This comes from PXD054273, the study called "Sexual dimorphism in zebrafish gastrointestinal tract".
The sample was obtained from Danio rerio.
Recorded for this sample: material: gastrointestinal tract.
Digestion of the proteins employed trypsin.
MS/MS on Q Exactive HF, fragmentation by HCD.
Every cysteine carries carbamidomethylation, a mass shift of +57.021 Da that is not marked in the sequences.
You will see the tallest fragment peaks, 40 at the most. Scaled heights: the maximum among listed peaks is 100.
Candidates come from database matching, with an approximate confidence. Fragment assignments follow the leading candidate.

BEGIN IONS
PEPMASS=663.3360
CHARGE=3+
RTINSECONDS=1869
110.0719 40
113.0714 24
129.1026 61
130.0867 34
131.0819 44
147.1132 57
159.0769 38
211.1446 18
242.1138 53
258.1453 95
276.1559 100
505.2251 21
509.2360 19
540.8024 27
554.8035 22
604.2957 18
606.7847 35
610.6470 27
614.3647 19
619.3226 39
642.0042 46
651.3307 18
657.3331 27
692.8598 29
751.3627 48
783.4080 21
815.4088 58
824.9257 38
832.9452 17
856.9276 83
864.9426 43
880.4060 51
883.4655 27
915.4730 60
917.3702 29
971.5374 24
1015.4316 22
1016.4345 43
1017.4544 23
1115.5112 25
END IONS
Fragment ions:
276.1559	y2
258.1453	y2-H2O
856.9276	b15^2+
129.1026	y1-H2O
915.4730	y15^2+
815.4088	y13^2+
147.1132	y1
242.1138	b3-H2O
880.4060	y7
751.3627	y6
642.0042	prec-CH4SO^3+
131.0819	a2
864.9426	y14^2+
110.0719	H immonium
619.3226	b11^2+
159.0769	b2
130.0867	y1-NH3
692.8598	b12^2+
610.6470	y15^3+
883.4655	y15-CH4SO^2+
657.3331	prec-H2O^3+
971.5374	b9
554.8035	b10^2+
783.4080	y13-CH4SO^2+
505.2251	y4
509.2360	y8^2+
614.3647	b6
604.2957	y5
832.9452	y14-CH4SO^2+
Ranked matches: {"GTTVVRPM[Oxidation]LHEFVNDEK": "near certain"}
Monoisotopic mass: 1986.9833 Da; Mass error: +1.4 ppm; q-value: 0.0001; From protein: Sucrase-isomaltase, intestinal (si, A0AC58HWA7); Position in protein: 1587-1603; Observed mass: 1986.986 Da; Residues whose order the peaks leave open: G1-T2, V5-R6, P7-L9, N14-D15